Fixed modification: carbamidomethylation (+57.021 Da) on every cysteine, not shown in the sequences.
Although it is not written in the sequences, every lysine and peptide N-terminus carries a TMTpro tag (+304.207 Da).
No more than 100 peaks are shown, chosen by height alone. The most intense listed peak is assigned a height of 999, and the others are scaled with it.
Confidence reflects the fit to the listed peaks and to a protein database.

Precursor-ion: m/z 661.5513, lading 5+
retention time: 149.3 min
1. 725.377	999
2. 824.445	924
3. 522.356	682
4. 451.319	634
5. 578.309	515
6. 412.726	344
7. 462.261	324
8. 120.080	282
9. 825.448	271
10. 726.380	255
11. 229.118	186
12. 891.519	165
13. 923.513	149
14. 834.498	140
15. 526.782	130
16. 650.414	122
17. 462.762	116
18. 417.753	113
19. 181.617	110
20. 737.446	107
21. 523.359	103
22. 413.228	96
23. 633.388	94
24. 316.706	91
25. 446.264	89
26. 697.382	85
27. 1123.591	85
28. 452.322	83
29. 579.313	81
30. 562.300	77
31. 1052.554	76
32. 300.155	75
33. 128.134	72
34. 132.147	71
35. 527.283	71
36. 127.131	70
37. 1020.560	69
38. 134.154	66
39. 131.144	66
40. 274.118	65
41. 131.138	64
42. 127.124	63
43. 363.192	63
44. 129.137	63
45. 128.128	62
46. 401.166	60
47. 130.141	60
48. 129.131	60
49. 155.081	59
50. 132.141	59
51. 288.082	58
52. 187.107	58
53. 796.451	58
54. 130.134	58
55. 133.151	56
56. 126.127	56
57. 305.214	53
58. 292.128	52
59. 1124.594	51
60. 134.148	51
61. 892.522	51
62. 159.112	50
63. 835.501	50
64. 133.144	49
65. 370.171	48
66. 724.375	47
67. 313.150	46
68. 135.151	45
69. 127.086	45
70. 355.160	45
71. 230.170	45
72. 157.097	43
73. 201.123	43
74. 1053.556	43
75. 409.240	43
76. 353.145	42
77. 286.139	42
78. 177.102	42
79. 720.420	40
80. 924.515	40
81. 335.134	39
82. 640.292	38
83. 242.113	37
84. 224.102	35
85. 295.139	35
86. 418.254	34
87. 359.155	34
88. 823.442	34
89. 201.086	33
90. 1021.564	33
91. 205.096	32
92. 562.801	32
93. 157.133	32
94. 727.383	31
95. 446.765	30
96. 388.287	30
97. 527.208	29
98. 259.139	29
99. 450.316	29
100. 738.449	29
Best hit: SADFVVEAIGDDVGTLGFSVEGPSQAK (prob. 0.99)
Chemical formula: C134[13C]14H233N31[15N]4O49
Calculated mass: 3302.7167 Da
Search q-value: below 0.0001
Order taken from the database: S1-D3, I9-V20
Explained peaks:
725.377: b_4+
824.445: b_5+
522.356: y_2+
451.319: y_1+
578.309: b_3+
120.080: immonium F
825.448: b_5+ isotope
726.380: b_4+ isotope
229.118: internal VE
891.519: y_6+
923.513: b_6+
834.498: y_5+
650.414: y_3+
417.753: y_5++
737.446: y_4+
523.359: y_2+ isotope
633.388: y_3-NH3+
446.264: y_6++
697.382: a_4+
1123.591: b_8+
452.322: y_1+ isotope
579.313: b_3+ isotope
1052.554: b_7+
300.155: internal VEA
128.134: reporter ion
132.147: reporter ion
127.131: reporter ion
1020.560: y_7+
134.154: reporter ion
131.144: reporter ion
274.118: internal GFS-H2O
131.138: reporter ion
127.124: reporter ion
129.137: reporter ion
128.128: reporter ion
401.166: internal IGDD
130.141: reporter ion
129.131: reporter ion
155.081: internal GP
132.141: reporter ion
288.082: internal GDD
187.107: internal SV
796.451: a_5+
130.134: reporter ion
133.151: reporter ion
126.127: reporter ion
305.214: tag ion
292.128: internal GFS
1124.594: b_8+ isotope
134.148: reporter ion
892.522: y_6+ isotope
159.112: internal SV-CO
835.501: y_5+ isotope
133.144: reporter ion
370.171: internal GPSQ
313.150: internal PSQ
135.151: reporter ion
127.086: internal GP-CO
157.097: internal VG
201.123: internal VE-CO
1053.556: b_7+ isotope
409.240: y_5-NH3++
286.139: internal IGD
177.102: internal GF-CO
720.420: y_4-NH3+
924.515: b_6+ isotope
242.113: internal GPS
224.102: internal GPS-H2O
295.139: internal PSQ-H2O
418.254: y_5++ isotope
201.086: internal EA
1021.564: y_7+ isotope
205.096: internal GF
727.383: b_4+ 2nd isotope
446.765: y_6++ isotope
738.449: y_4+ isotope

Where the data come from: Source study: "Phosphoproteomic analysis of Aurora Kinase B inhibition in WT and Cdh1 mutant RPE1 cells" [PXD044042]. The sample was taken from Homo sapiens. Recorded for this sample: strain: RPE1; material: cells; tmt mix: wild type and Cdh1 mutant, barasertib and untreated. The protease used was trypsin. Setup: Orbitrap Eclipse, HCD.